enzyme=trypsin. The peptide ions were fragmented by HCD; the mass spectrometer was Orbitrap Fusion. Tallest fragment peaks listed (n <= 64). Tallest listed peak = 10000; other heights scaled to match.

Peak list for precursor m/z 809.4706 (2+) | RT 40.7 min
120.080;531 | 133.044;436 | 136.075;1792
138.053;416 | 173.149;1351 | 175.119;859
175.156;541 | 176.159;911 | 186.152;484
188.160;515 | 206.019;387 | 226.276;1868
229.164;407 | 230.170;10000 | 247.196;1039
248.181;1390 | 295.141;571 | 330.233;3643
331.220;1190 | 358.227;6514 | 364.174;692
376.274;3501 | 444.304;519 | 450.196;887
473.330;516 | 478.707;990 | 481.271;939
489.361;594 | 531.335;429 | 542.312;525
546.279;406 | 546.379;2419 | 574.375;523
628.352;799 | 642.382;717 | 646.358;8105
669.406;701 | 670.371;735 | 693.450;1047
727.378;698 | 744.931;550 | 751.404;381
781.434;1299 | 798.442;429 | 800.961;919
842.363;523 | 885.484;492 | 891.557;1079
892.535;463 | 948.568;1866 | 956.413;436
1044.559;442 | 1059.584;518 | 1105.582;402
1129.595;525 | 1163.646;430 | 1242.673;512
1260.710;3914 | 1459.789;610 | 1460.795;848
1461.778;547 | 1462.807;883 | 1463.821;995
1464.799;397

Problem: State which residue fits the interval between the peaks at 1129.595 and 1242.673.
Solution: Between the peaks lies a gap of 113.078, matching leucine or isoleucine (L/I), for which the residue mass is 113.084.

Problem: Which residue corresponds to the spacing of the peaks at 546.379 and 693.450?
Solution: A gap of 147.071 fits phenylalanine (F), residue mass 147.068.

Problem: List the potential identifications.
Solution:
  (+229.16)-QPSQGPTFGIK(+229.16) (confidence 99%)

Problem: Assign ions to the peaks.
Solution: 230.170 intact tag; 358.227 b1; 1260.710 y10; 330.233 a1; 376.274 y1; 546.379 y3; 948.568 y7; 891.557 y6; 693.450 y4; 800.961 prec-NH3++; 670.371 b4; 489.361 y2; 120.080 imm(F); 542.312 b3; 1129.595 b9; 1242.673 b10; 1163.646 y9

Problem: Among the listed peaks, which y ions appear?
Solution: y1, y2, y3, y4, y6, y7, y9 and y10.

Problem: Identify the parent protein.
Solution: C-1-tetrahydrofolate synthase, cytoplasmic (MTHFD1, P11586), residues 411 to 421.

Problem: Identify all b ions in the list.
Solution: b1, b3, b4, b9 and b10.

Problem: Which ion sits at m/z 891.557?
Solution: Ion y6 is the peak at m/z 891.557: the last 6 residues (PTFGIK), charge 1+.